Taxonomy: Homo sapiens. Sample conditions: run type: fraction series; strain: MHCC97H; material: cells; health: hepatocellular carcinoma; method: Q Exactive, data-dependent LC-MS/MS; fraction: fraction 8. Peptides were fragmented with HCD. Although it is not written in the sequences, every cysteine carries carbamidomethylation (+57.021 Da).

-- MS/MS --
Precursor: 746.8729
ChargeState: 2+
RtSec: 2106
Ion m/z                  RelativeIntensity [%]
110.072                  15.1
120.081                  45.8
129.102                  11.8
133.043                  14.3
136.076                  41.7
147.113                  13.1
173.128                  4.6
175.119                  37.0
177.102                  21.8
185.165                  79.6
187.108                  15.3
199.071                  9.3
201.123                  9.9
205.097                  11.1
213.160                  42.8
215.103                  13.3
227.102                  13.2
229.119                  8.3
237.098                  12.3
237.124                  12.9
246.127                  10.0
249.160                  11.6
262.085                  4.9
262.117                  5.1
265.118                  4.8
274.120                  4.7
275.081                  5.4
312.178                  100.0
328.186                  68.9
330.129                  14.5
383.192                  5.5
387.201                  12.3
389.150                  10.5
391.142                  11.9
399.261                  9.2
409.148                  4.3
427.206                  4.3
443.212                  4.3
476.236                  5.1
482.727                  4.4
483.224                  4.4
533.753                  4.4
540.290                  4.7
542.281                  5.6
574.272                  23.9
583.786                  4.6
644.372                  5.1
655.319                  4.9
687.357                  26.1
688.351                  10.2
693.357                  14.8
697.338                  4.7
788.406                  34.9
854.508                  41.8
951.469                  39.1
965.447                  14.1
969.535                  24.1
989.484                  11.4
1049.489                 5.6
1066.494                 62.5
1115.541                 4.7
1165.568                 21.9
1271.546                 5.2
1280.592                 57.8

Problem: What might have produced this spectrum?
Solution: VLDVDYTLFDHR [very high]

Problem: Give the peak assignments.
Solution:
y1: 175.119
y2: 312.178
y3: 427.206
y4: 574.272
y5: 687.357
y6: 788.406
y7: 951.469
y7^2+: 476.236
y8: 1066.494
y8^2+: 533.753
y9: 1165.568
y10: 1280.592
y11^2+: 697.338
b2: 213.160
b3: 328.186
b5: 542.281
a2: 185.165
internal-DV-CO: 187.108
internal-LD-CO: 201.123
internal-DV: 215.103
internal-LD: 229.119
internal-YT-CO: 237.124
internal-YT: 265.118
internal-DVD: 330.129
internal-LDVD: 443.212
imm H: 110.072
imm F: 120.081
imm Y: 136.076

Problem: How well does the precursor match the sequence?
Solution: Theory gives m/z 746.8752; the error is then -3.0 ppm.